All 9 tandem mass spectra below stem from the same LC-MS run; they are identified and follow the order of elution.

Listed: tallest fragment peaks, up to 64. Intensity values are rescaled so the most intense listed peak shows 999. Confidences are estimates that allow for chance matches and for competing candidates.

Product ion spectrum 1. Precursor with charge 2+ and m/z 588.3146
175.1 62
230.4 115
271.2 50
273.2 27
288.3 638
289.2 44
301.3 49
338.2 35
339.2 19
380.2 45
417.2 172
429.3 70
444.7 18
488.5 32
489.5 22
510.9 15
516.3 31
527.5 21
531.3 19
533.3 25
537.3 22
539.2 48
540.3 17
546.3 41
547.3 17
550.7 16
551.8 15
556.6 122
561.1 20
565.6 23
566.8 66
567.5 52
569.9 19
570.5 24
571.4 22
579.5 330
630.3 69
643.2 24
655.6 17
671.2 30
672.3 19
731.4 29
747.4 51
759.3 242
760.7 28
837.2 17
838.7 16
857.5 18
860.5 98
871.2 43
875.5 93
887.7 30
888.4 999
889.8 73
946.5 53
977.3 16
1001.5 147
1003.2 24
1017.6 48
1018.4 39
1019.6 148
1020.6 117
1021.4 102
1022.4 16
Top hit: [TMT6plex]-AQSNEELR (0.99)
Modifications: a TMT 6/10/11-plex tag on the N-terminus | Monoisotopic mass: 1174.6145 Da | Precursor error: +0.1 ppm | Taxon: Paratrimastix pyriformis
Explained peaks:
175.1,y1
271.2,y2-NH3
273.2,a1
288.3,y2
301.3,b1
417.2,y3
429.3,b2
516.3,b3
546.3,y4
547.3,y4 isotope
579.5,p-H2O(2+)
630.3,b4
643.2,y5-NH3
731.4,a5
747.4,y6
759.3,b5
860.5,a6
875.5,y7
888.4,b6
1001.5,b7

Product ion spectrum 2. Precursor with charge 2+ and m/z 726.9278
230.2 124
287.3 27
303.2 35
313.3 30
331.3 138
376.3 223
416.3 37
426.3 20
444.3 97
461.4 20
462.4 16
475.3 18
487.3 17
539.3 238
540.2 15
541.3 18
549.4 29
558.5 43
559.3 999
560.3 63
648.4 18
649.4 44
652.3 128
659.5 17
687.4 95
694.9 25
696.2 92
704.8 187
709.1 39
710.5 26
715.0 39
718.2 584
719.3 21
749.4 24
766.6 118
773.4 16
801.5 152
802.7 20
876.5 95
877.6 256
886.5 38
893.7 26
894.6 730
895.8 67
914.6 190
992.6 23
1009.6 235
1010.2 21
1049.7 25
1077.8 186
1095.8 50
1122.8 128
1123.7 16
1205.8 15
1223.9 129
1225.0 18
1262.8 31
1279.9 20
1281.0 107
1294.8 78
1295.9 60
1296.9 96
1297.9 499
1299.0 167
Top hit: [TMT6plex]-TIDQNLYK[TMT6plex] (0.99)
Modifications: a TMT 6/10/11-plex tag on the N-terminus and a TMT 6/10/11-plex tag on K8 | Monoisotopic mass: 1451.8390 Da | Precursor error: +1.4 ppm | Taxon: Paratrimastix pyriformis
Explained peaks:
303.2,a1
331.3,b1
376.3,y1
416.3,a2
426.3,b2-H2O
444.3,b2
539.3,y2
540.2,y2 isotope
541.3,b3-H2O
559.3,b3
560.3,b3 isotope
652.3,y3
687.4,b4
718.2,p-H2O(2+)
749.4,y4-NH3
766.6,y4
801.5,b5
877.6,y5-NH3
886.5,a6
894.6,y5
914.6,b6
992.6,y6-NH3
1009.6,y6
1049.7,a7
1122.8,y7
1123.7,y7 isotope

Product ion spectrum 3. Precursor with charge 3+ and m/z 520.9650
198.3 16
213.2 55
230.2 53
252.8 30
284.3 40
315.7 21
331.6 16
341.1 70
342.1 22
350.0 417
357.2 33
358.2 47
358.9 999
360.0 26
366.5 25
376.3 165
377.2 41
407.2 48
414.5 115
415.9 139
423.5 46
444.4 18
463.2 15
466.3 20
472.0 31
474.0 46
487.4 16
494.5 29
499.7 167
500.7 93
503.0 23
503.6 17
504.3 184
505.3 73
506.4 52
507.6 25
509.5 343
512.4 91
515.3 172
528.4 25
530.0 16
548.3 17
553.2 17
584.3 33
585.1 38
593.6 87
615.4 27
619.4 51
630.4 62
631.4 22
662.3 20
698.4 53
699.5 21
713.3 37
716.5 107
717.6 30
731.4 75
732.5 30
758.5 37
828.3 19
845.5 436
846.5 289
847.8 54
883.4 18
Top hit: [TMT6plex]-LTWTNPDQK[TMT6plex] (0.99)
Modifications: a TMT 6/10/11-plex tag on the N-terminus and a TMT 6/10/11-plex tag on K9 | Monoisotopic mass: 1559.8713 Da | Precursor error: +1.2 ppm | Taxon: Paratrimastix pyriformis
Explained peaks:
358.9,y4(2+)
376.3,y1
377.2,y1 isotope
414.5,b5-H2O(2+)
415.9,y5(2+)
504.3,y2
505.3,y2 isotope
515.3,p-H2O(3+)
593.6,b8(2+)
619.4,y3
630.4,b3
631.4,b3 isotope
698.4,y4-H2O
699.5,y4-H2O isotope
716.5,y4
717.6,y4 isotope
731.4,b4
732.5,b4 isotope
845.5,b5
846.5,b5 isotope

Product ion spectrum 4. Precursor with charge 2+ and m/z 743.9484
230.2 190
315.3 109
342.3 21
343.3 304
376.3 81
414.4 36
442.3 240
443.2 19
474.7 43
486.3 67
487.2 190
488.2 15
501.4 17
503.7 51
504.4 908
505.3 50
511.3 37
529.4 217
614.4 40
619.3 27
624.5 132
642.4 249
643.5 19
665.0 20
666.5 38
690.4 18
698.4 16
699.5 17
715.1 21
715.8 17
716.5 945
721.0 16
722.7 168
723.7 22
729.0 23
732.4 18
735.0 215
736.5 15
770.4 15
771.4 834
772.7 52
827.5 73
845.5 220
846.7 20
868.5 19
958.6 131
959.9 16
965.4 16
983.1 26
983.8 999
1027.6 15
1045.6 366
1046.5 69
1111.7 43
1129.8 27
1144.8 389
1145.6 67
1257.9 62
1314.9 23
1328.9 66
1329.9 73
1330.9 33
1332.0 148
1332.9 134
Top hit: [TMT6plex]-IVSLEPDQK[TMT6plex] (0.99)
Modifications: a TMT 6/10/11-plex tag on the N-terminus and a TMT 6/10/11-plex tag on K9 | Monoisotopic mass: 1485.8808 Da | Precursor error: +0.9 ppm | Taxon: Paratrimastix pyriformis
Explained peaks:
315.3,a1
343.3,b1
376.3,y1
414.4,a2
442.3,b2
443.2,b2 isotope
486.3,y2-H2O
501.4,a3
504.4,y2
505.3,y2 isotope
511.3,b3-H2O
529.4,b3
619.3,y3
624.5,b4-H2O
642.4,b4
643.5,b4 isotope
698.4,y4-H2O
716.5,y4
735.0,p-H2O(2+)
771.4,b5
827.5,y5-H2O
845.5,y5
958.6,y6
1027.6,y7-H2O
1045.6,y7
1046.5,y7 isotope
1111.7,b8
1144.8,y8
1145.6,y8 isotope

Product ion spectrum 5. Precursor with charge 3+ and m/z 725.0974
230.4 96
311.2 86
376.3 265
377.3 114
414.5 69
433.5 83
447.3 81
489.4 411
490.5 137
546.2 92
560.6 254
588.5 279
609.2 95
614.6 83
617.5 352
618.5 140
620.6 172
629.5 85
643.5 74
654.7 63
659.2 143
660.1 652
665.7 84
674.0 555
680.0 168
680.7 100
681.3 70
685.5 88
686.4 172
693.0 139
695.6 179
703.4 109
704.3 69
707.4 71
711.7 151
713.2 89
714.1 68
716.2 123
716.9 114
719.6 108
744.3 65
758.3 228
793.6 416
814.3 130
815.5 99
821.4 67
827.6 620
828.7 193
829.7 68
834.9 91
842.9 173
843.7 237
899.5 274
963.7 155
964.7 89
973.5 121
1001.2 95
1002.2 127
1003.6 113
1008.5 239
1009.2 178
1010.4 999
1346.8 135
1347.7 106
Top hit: [TMT6plex]-FQSLREENLPAAVLK[TMT6plex] (0.99)
Modifications: a TMT 6/10/11-plex tag on the N-terminus and a TMT 6/10/11-plex tag on K15 | Monoisotopic mass: 2172.2672 Da | Precursor error: +1.4 ppm | Taxon: Paratrimastix pyriformis
Explained peaks:
376.3,y1
414.5,y6(2+)
489.4,y2
490.5,y2 isotope
560.6,b7(2+)
588.5,y3
617.5,b8(2+)
674.0,b9(2+)
793.6,b12(2+)
827.6,y6
828.7,y6 isotope
842.9,b13(2+)
899.5,b14(2+) or y14(2+)
973.5,b6-NH3
1346.8,b9
1347.7,b9 isotope

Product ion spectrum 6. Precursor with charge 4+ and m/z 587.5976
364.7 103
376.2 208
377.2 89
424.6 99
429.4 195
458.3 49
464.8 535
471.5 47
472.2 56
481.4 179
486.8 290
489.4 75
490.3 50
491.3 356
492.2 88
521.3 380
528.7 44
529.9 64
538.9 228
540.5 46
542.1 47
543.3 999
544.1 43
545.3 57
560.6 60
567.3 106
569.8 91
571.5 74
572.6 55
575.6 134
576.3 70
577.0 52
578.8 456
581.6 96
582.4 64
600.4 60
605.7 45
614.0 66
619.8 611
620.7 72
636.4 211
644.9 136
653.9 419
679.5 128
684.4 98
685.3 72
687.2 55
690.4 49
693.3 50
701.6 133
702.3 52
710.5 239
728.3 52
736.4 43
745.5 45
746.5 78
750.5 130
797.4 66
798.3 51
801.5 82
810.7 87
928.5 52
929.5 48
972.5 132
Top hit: [TMT6plex]-VTGLQEALETDLK[TMT6plex]DK[TMT6plex] (0.99)
Modifications: a TMT 6/10/11-plex tag on the N-terminus, a TMT 6/10/11-plex tag on K13 and a TMT 6/10/11-plex tag on K15 | Monoisotopic mass: 2346.3615 Da | Precursor error: -0.1 ppm | Taxon: Paratrimastix pyriformis
Explained peaks:
376.2,y1
464.8,b7(2+)
481.4,y4(2+)
491.3,y2
492.2,y2 isotope
521.3,b8(2+)
538.9,y5(2+)
600.4,b4
636.4,b10(2+)
644.9,y7-H2O(2+)
653.9,y7(2+)
701.6,y8-H2O(2+)
710.5,y8(2+) or b5-H2O
728.3,b5
750.5,b12(2+)
801.5,y10-H2O(2+)
810.7,y10(2+)
928.5,b7

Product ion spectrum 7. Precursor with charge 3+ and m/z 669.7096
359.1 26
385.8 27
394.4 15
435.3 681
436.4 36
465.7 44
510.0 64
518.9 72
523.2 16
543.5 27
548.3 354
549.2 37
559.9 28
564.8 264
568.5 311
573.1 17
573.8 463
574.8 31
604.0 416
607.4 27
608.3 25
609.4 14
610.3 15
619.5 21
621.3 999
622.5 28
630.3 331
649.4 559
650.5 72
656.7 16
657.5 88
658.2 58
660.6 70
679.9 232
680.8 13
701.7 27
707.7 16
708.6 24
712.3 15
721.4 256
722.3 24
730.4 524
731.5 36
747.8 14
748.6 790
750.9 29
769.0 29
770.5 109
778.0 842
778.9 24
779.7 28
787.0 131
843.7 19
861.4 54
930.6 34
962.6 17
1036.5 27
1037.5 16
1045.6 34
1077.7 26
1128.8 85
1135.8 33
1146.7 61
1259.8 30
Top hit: [TMT6plex]-SLLNLC[Carbamidomethyl]DTLVTLPYR (0.99)
Modifications: a TMT 6/10/11-plex tag on the N-terminus and carbamidomethylation on C6 | Monoisotopic mass: 2006.1073 Da | Precursor error: -0.2 ppm | Taxon: Paratrimastix pyriformis
Explained peaks:
435.3,y3
436.4,y3 isotope
543.5,b3
548.3,y4
549.2,y4 isotope
564.8,b8-H2O(2+)
573.8,b8(2+)
619.5,y10(2+)
621.3,b9-H2O(2+)
630.3,b9(2+)
649.4,y5
650.5,y5 isotope
657.5,b4
679.9,b10(2+)
721.4,b11-H2O(2+)
730.4,b11(2+)
748.6,y6
770.5,b5
778.0,b12-H2O(2+)
787.0,b12(2+)
861.4,y7
930.6,b6
962.6,y8
1045.6,b7
1077.7,y9
1128.8,b8-H2O
1146.7,b8
1259.8,b9

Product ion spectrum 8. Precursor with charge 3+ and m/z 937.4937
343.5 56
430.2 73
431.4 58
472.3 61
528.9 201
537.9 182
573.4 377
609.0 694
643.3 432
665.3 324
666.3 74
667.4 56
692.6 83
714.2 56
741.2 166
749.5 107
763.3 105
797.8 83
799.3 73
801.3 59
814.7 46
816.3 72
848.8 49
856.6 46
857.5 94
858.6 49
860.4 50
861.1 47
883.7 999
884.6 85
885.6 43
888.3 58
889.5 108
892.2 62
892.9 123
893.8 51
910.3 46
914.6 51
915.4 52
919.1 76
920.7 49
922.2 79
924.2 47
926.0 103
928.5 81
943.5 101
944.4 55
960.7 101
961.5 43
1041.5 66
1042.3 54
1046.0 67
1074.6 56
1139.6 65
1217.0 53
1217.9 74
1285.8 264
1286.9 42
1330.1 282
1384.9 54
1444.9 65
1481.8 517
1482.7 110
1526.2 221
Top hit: [TMT6plex]-FGLALETLAALPVPEDPDC[Carbamidomethyl]TGAPAR (0.90)
Modifications: a TMT 6/10/11-plex tag on the N-terminus and carbamidomethylation on C19 | Monoisotopic mass: 2809.4523 Da | Precursor error: +2.5 ppm | Taxon: Paratrimastix pyriformis
Explained peaks:
343.5,y3
573.4,b9(2+)
609.0,b10(2+)
643.3,y12(2+)
714.2,b12(2+)
797.8,y15(2+)
1217.0,b10
1217.9,y24(2+)
1285.8,y12
1286.9,y12 isotope
1330.1,b11
1384.9,y13
1481.8,y14
1482.7,y14 isotope
1526.2,b13

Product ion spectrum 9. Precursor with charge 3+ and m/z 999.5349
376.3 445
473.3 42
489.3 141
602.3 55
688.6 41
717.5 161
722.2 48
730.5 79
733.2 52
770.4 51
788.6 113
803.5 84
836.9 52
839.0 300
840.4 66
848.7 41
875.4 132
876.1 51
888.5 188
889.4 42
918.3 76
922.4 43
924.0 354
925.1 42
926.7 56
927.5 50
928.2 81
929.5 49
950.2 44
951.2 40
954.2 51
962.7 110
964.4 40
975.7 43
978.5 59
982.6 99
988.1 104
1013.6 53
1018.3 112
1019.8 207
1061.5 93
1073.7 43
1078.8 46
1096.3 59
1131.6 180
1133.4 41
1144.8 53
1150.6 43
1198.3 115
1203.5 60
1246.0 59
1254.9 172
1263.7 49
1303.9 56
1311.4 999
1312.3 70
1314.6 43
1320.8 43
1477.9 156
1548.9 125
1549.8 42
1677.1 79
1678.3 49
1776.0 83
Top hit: [TMT6plex]-FDMVDIQNATLAGAVAMGSSADLIK[TMT6plex] (0.99)
Modifications: a TMT 6/10/11-plex tag on the N-terminus and a TMT 6/10/11-plex tag on K25 | Monoisotopic mass: 2995.5764 Da | Precursor error: +2.1 ppm | Taxon: Paratrimastix pyriformis
Explained peaks:
376.3,y1
489.3,y2
717.5,y4
788.6,y5
803.5,b13(2+)
839.0,b14(2+)
875.4,y6
888.5,b15(2+)
924.0,b16(2+)
962.7,y7
1018.3,b18(2+)
1019.8,y8
1061.5,b19(2+) or b7-NH3
1078.8,b7
1096.3,b20-H2O(2+)
1131.6,b21-H2O(2+)
1150.6,y9
1198.3,b22(2+)
1254.9,b23(2+)
1263.7,b9
1303.9,y11-NH3
1311.4,b24(2+)
1320.8,y11
1477.9,b11
1548.9,b12
1549.8,b12 isotope
1776.0,b15

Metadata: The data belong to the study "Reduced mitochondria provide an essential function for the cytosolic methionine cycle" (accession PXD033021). Origin (species): Paratrimastix pyriformis. The sample: material: cells; tmt channels: differential centrifugation subcellular fractions (LOPIT). Proteolytic enzyme: trypsin. Tandem mass spectra were obtained on Orbitrap Fusion by means of CID fragmentation. MS2 resolution: low (0.5 m/z tolerance).